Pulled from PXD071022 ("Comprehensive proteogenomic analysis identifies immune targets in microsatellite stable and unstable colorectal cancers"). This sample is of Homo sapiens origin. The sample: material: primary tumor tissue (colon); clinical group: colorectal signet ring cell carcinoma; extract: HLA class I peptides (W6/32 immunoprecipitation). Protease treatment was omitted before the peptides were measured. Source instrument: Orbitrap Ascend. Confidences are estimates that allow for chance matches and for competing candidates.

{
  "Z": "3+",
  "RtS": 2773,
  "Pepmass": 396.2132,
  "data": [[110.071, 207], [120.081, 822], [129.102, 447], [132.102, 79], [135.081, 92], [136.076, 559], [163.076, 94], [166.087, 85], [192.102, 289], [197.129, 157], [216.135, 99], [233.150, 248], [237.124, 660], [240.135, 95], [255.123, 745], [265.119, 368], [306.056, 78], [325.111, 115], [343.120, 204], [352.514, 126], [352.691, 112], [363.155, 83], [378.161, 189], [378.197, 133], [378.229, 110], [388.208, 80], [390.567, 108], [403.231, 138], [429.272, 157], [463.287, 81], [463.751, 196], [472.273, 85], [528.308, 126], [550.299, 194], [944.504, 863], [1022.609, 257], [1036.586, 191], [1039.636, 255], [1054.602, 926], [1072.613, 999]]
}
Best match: ELHEKFDRL (prob. 90%)
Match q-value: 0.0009
Protein match: Septin-6 (SEPTIN6, Q14141)
Protein positions: 363-371
Assigned peaks: 110.071 = imm(H) | 120.081 = imm(F) | 132.102 = y1 | 255.123 = b4(2+) | 403.231 = y3 | 463.751 = y7-18(2+) | 550.299 = y4 | 944.504 = y7